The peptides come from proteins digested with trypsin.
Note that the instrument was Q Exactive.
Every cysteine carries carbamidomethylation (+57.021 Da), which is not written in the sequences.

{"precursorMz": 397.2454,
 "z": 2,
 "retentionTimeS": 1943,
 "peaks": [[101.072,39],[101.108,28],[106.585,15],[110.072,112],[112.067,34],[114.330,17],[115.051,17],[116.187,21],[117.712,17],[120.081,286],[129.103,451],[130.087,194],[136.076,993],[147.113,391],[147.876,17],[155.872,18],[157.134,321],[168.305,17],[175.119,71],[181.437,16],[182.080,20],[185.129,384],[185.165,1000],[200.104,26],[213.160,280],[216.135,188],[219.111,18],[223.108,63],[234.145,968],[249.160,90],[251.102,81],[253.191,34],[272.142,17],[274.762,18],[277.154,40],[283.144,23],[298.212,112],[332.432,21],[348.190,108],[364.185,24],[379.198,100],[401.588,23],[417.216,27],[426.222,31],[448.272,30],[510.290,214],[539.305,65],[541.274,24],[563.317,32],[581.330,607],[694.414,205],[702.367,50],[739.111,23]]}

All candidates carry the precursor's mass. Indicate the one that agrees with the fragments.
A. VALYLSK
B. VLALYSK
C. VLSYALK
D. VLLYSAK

B (VLALYSK). How many b and y ions match? 4 for A, 6 for B, 4 for C and 4 for D.

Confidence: confident
Fragment assignments: 101.108 -> immonium K, 129.103 -> y1-H2O+, 130.087 -> y1-NH3+, 136.076 -> immonium Y, 147.113 -> y1+, 157.134 -> LA-CO internal, 185.129 -> LA internal, 185.165 -> a2+, 213.160 -> b2+, 216.135 -> y2-H2O+, 223.108 -> YS-CO internal, 234.145 -> y2+, 249.160 -> LY-CO internal, 251.102 -> YS internal, 277.154 -> LY internal, 298.212 -> LAL internal, 348.190 -> ALY internal, 364.185 -> LYS internal, 379.198 -> y3-H2O+, 510.290 -> y4+, 563.317 -> y5-H2O+, 581.330 -> y5+, 694.414 -> y6+